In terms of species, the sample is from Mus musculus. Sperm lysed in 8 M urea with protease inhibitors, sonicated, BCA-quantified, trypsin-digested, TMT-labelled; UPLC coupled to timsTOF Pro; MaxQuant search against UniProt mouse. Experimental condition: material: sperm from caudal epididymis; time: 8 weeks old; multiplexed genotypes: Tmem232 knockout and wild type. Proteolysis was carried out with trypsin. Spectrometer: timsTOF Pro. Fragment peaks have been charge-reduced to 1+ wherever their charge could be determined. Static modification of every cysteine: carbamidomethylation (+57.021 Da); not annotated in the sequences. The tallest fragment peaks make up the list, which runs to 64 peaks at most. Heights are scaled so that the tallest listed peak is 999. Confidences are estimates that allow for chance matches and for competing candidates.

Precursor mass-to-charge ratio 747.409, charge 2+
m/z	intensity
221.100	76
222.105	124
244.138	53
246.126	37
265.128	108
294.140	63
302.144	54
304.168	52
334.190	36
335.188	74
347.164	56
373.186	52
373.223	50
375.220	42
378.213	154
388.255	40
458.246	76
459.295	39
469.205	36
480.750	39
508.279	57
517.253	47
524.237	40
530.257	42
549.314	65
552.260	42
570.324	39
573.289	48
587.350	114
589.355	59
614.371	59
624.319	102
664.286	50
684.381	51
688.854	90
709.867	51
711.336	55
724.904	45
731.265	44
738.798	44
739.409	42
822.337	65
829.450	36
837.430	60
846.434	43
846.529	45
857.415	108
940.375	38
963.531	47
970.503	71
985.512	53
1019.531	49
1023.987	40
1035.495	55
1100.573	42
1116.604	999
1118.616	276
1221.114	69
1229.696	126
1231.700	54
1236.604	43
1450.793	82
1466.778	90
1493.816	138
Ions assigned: 265.128 b2 | 304.168 internal GFV | 378.213 b3 | 388.255 y4 | 459.295 y5 | 530.257 internal PGFVE | 570.324 y6-NH3 | 573.289 b11-H2O(2+) | 587.350 y6 | 1116.604 y11 | 1229.696 y12 | 1493.816 precursor
Assignment: [+26.0157]-THLPGFVEQAGALK
Match confidence: 0.40
Could also be: none of these (0.60)
Measured neutral mass: 1492.803 Da